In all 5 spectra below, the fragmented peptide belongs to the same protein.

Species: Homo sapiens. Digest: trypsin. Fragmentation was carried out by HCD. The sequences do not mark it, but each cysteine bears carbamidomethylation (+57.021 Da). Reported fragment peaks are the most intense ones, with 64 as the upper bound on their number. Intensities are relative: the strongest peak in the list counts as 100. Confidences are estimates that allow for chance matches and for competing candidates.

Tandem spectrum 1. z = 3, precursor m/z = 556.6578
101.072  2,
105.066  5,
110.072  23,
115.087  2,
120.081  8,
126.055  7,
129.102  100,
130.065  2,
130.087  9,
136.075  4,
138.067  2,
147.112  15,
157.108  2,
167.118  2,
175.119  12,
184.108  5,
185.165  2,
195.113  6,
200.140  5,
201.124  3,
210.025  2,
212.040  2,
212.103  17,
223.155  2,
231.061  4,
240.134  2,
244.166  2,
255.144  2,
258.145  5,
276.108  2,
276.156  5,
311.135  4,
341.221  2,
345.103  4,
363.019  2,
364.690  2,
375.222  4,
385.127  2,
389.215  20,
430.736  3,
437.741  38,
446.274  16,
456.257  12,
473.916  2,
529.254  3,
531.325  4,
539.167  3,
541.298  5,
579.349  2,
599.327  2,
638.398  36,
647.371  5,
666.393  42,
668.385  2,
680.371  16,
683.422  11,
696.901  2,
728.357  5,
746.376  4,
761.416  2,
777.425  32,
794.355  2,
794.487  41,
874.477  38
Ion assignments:
- y1, 147.11
- y2, 276.16
- y3, 375.22
- y6, 680.37
- y7, 777.43
- y7^2, 389.22
- y8, 874.48
- y8^2, 437.74
- b4, 456.26
- b6, 666.39
- b7, 794.49
- b8^2, 446.27
- b12^2, 647.37
- b13^2, 696.90
- y1-18, 129.10
- y1-17, 130.09
- y2-18, 258.15
- a6, 638.40
- int. PP-28, 167.12
- int. PP, 195.11
- int. PPPAHV, 599.33
- imm. H, 110.07
First choice: RPTTPIKPPPAHVEK
Confidence: 0.99

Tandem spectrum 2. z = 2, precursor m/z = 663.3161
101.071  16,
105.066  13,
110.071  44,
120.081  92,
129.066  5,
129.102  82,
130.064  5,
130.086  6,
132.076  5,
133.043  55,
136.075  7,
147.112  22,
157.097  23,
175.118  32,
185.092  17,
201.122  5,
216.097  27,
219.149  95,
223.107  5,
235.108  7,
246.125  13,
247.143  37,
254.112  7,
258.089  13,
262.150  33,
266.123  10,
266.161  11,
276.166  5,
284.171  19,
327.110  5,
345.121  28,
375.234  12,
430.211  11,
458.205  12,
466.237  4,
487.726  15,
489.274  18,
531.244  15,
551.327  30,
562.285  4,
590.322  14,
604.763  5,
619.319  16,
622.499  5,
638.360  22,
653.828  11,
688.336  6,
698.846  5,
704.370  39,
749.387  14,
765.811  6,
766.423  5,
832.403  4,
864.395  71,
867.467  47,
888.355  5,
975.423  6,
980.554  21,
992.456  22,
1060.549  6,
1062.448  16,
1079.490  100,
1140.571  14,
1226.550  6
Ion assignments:
- y1, 175.12
- y2, 262.15
- y3, 375.23
- y4, 489.27
- y5, 590.32
- y6, 704.37
- y7, 864.40
- y8, 992.46
- y9, 1079.49
- y10, 1226.55
- b2, 247.14
- y8-17, 975.42
- y8-18^2, 487.73
- y9-17, 1062.45
- y9-18^2, 531.24
- a2, 219.15
- int. IS, 201.12
- int. SQ, 216.10
- int. FS, 235.11
- imm. Q, 101.07
- imm. F, 120.08
- imm. C(cam), 133.04
First choice: VFSQCNTNISR
Confidence: 0.99

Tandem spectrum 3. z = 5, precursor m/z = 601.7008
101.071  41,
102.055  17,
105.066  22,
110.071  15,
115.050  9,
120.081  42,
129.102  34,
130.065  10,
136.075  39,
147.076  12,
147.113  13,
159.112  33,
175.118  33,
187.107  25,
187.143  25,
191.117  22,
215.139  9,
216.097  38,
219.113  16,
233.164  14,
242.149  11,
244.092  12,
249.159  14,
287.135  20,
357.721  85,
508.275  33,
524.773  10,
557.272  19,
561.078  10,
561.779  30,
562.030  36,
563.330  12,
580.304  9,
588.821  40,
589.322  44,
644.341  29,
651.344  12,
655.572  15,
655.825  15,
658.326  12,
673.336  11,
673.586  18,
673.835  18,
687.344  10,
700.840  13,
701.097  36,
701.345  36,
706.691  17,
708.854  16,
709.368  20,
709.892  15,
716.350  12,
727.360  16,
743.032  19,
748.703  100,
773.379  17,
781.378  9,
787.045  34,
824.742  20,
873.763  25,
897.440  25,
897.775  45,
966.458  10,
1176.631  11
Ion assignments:
- y1, 175.12
- y6^2, 357.72
- y8^2, 508.28
- y11^2, 658.33
- y12^2, 708.85
- y13^2, 773.38
- y16^2, 966.46
- y17^3, 687.34
- y18^3, 716.35
- y19^3, 748.70
- y20^3, 787.05
- y21^3, 824.74
- y22^3, 873.76
- y23^3, 897.44
- b2, 187.11
- y9-17^2, 557.27
- a2, 159.11
- int. SQA, 287.14
- imm. Q, 101.07
- imm. E, 102.06
- imm. F, 120.08
- y23^3 isotope, 897.78
First choice: VSQAFLDPSKEEKETNADWDGRPTKR
Confidence: 0.99

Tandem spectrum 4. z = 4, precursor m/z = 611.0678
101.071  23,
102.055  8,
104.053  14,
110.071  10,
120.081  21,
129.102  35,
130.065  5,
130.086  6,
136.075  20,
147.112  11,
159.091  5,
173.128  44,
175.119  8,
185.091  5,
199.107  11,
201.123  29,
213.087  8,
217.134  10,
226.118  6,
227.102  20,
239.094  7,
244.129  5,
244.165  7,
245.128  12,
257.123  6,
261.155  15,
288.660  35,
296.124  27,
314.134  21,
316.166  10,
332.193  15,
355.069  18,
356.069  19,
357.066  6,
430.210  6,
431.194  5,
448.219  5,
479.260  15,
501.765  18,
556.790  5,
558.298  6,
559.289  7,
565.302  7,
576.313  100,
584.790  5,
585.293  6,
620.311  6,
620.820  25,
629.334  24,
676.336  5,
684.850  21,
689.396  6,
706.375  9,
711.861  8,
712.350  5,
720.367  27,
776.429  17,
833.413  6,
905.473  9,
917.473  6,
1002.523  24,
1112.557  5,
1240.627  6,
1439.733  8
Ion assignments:
- y1, 147.11
- y2, 261.16
- y3, 332.19
- y4, 479.26
- y5, 576.31
- y5^2, 288.66
- y6, 689.40
- y7, 776.43
- y8, 905.47
- y9, 1002.52
- y9^2, 501.77
- y16^3, 585.29
- b2, 201.12
- b10^2, 556.79
- b11, 1240.63
- b11^2, 620.82
- b12^2, 684.85
- b13, 1439.73
- b13^2, 720.37
- b15^2, 833.41
- y1-18, 129.10
- y1-17, 130.09
- y2-17, 244.13
- y5-17, 559.29
- b8-17^2, 448.22
- b12-17^2, 676.34
- b13-17^2, 711.86
- a2, 173.13
- int. PE-28, 199.11
- int. PF-28, 217.13
- int. PE, 227.10
- int. PF, 245.13
- int. QQ, 257.12
- int. PES-18, 296.12
- int. PES, 314.13
- int. PFA, 316.17
- int. PFAN, 430.21
- imm. Q, 101.07
- imm. E, 102.06
- imm. M, 104.05
- imm. H, 110.07
- imm. F, 120.08
First choice: SLMDKLSHSIQQAPESLPFANK
Confidence: 0.99

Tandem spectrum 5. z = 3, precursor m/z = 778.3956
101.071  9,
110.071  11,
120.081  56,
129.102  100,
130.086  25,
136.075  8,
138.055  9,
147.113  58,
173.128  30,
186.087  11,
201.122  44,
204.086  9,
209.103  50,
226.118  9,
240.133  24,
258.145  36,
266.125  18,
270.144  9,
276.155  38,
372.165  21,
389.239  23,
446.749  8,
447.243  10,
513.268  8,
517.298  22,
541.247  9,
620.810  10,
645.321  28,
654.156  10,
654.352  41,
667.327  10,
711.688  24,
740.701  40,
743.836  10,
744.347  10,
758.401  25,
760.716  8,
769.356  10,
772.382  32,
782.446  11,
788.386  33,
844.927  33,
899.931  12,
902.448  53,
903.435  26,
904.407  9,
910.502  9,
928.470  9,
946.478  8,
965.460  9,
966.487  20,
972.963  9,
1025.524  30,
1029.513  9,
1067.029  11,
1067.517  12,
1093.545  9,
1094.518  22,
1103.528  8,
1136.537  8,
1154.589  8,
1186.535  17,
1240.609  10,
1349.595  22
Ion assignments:
- y1, 147.11
- y2, 276.16
- y3, 389.24
- y4, 517.30
- y5, 654.35
- y6, 782.45
- y7, 910.50
- y8, 1025.52
- y8^2, 513.27
- y10, 1240.61
- y10^2, 620.81
- y13^2, 788.39
- y14^2, 844.93
- y15^2, 902.45
- y16^2, 966.49
- y18^2, 1067.03
- y18^3, 711.69
- y19^3, 740.70
- b2, 201.12
- b6, 645.32
- b7, 758.40
- b9, 946.48
- b10, 1093.55
- b17^2, 972.96
- b18^2, 1029.51
- y1-18, 129.10
- y1-17, 130.09
- y2-18, 258.15
- y7-18^2, 446.75
- y7-17^2, 447.24
- b3-18, 270.14
- b9-18, 928.47
- b16-18^2, 899.93
- a2, 173.13
- precursor-18^3, 772.38
- int. HQ, 266.13
- imm. Q, 101.07
- imm. H, 110.07
- imm. F, 120.08
First choice: LSSNKDISTFSQDQKHQIEK
Confidence: 0.99

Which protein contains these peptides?
Fibrous sheath-interacting protein 2 (FSIP2, Q5CZC0).